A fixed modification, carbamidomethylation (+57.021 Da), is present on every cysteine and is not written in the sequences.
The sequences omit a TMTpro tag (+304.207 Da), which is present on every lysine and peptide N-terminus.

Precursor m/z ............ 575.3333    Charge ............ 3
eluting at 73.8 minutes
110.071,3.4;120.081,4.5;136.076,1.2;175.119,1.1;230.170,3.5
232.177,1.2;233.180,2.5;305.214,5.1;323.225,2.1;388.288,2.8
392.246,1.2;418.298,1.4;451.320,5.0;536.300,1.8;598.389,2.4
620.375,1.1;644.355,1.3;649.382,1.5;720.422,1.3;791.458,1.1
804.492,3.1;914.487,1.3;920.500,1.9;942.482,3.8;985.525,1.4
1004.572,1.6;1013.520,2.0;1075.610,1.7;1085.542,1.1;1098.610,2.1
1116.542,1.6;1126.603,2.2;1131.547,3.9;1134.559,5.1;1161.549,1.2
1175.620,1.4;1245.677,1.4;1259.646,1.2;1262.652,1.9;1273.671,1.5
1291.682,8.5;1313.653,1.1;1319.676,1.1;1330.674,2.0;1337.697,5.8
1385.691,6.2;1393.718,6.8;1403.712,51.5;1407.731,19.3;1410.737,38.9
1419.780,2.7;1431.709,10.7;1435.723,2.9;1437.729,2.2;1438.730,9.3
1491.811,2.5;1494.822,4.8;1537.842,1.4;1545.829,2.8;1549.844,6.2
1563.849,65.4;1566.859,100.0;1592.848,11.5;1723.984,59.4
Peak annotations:
| m/z | ion |
|---|---|
| 120.081 | F immonium |
| 305.214 | intact tag |
| 392.246 | b1 |
| 451.320 | y1 |
| 536.300 | b3 |
| 598.389 | y2 |
| 649.382 | b4 |
| 720.422 | b5 |
| 791.458 | b6 |
| 914.487 | a7 |
| 942.482 | b7 |
| 985.525 | a8 |
| 1004.572 | y6 |
| 1013.520 | b8 |
| 1075.610 | y7 |
| 1098.610 | a9 |
| 1126.603 | b9 |
| 1245.677 | a10 |
| 1273.671 | b10 |
| 1723.984 | parent |
Candidate: SGSLAAEAIFK, carrying a sodium ion in place of a proton (+21.982 Da) at an undetermined site
Posterior probability: 40%
Close rivals: none of these (60%)
Measured neutral mass: 1722.978 Da

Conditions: Biological source: Rattus norvegicus. Sample conditions: material: hippocampus; time: aged (70 weeks old at start); tmt mix: ethanol gavage and water gavage rats; fraction: 8. Digestion of the proteins employed trypsin. The instrument was Q Exactive HF.